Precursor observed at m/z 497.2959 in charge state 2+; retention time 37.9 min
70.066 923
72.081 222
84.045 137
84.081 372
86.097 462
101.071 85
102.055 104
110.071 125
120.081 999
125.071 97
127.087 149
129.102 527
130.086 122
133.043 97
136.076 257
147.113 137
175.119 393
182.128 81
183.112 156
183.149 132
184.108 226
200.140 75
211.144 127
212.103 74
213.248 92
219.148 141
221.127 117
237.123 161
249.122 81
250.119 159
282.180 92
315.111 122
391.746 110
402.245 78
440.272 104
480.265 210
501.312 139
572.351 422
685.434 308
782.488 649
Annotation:
175.119 → y1 +R
402.245 → y3 +VQ
501.312 → y4 +V
572.351 → y5 +A
685.434 → y6 +L
782.488 → y7 +P
391.746 → y7²⁺
440.272 → y8²⁺ +P
212.103 → b2 +NP
184.108 → a2
183.149 → int PL-CO
211.144 → int PL
282.180 → int PLA
70.066 → imm(P)
72.081 → imm(V)
84.045 → imm(Q-NH3)
86.097 → imm(L/I)
101.071 → imm(Q)
Top hit: NPPLAVVQR
Reliability: very strong
Not ruled out: none found
Modified residues: none
Chemical formula: C44H76N14O12
Calculated mass: 992.5767 Da
Precursor mass error: +0.5 ppm
Matched intensity: 52%
Species: Dreissena polymorpha
Residues whose order the peaks leave open: V7-Q8

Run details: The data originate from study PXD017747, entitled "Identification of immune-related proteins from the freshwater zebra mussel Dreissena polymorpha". Origin (species): Dreissena polymorpha. The protease here was trypsin. The mass spectrometer used for acquisition was Q Exactive HF.